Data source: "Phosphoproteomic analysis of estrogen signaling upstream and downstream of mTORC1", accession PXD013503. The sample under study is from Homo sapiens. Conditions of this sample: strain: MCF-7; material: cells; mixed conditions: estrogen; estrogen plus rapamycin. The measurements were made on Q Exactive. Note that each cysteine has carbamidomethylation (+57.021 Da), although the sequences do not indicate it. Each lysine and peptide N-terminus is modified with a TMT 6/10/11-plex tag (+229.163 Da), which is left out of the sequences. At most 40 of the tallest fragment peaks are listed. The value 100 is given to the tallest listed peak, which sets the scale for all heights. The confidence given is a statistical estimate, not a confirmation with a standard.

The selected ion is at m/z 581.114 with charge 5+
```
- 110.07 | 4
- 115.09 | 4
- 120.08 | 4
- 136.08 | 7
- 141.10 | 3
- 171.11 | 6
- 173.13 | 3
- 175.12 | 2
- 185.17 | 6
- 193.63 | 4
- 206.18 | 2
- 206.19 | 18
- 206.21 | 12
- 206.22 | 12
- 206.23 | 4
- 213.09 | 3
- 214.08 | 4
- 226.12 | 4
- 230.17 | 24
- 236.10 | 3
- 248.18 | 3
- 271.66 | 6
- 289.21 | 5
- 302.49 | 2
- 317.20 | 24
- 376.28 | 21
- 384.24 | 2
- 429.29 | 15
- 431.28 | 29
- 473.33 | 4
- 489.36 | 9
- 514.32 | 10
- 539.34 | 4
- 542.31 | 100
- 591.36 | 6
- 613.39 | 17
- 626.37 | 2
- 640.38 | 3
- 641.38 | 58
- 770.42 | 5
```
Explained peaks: no ion series assigned
Call: unidentified
Precursor neutral mass: 2900.534 Da